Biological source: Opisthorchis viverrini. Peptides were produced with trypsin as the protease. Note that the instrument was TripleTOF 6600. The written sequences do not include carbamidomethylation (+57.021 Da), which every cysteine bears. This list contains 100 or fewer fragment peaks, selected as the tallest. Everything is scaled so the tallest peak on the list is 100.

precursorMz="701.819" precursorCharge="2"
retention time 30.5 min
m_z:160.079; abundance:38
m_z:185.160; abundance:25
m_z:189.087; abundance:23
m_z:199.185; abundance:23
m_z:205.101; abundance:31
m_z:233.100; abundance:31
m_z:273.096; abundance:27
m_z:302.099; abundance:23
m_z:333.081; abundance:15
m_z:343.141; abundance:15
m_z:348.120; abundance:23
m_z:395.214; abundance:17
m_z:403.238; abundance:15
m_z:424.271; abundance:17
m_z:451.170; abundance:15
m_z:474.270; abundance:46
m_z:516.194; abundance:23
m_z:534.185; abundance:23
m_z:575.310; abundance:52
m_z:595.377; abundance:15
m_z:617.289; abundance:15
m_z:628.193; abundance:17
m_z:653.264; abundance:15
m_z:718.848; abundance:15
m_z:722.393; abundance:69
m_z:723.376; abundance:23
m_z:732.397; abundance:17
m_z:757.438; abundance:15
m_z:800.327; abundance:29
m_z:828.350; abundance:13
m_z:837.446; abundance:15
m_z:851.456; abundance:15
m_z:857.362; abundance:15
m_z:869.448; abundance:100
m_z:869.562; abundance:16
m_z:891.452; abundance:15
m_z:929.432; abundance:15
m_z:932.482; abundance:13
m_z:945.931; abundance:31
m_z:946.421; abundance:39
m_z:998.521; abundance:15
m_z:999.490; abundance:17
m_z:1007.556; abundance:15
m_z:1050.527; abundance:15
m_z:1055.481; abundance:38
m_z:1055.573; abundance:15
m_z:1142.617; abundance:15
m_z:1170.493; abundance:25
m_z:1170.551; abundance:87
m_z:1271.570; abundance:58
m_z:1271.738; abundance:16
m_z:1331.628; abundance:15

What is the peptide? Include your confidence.
MTDGEFFTALDR [confident, 99%]

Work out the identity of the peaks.
* 869.448 = y7
* 1170.551 = y10
* 722.393 = y6
* 1271.570 = y11
* 575.310 = y5
* 474.270 = y4
* 205.101 = a2
* 302.099 = internal DGE
* 348.120 = b3
* 534.185 = b5
* 403.238 = y3
* 851.456 = y7-H2O

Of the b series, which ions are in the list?
b3 and b5.

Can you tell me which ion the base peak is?
The ion y7 gives the peak at m/z 869.448; it corresponds to the last 7 residues (FFTALDR), charge 1+.

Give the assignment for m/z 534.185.
Ion b5 is the peak at m/z 534.185: the first 5 residues (MTDGE), charge 1+.

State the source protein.
non-specific serine/threonine protein kinase (T265_12534, A0A075A614), residues 181 to 192.